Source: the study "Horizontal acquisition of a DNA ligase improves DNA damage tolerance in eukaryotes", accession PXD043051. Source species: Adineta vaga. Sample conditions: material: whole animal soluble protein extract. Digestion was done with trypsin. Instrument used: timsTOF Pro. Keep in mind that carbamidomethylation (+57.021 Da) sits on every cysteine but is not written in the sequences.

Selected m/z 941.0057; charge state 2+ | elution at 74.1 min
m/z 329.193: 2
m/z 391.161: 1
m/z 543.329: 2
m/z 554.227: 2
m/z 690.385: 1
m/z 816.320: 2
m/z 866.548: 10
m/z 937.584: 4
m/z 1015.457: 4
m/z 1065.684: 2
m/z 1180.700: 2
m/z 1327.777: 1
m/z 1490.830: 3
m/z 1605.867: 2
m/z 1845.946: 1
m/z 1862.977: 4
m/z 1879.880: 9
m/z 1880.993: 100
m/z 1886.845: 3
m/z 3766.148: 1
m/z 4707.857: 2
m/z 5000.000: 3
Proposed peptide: FQDYFDKAPLLTIPGR, confident
Chemical formula: C89H133N21O24 | Monoisotopic mass: 1879.9832 Da | Precursor mass error: +7.2 ppm | Explained intensity: 86% | Bonds covered: 9 of 15 | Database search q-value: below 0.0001
Fragment annotation: {"1880.993": "p", "866.548": "y8", "937.584": "y9", "1015.457": "b8", "1490.830": "y13", "329.193": "y3", "1605.867": "y14", "816.320": "b6", "1065.684": "y10", "1180.700": "y11", "554.227": "b4", "543.329": "y5", "391.161": "b3", "1327.777": "y12"}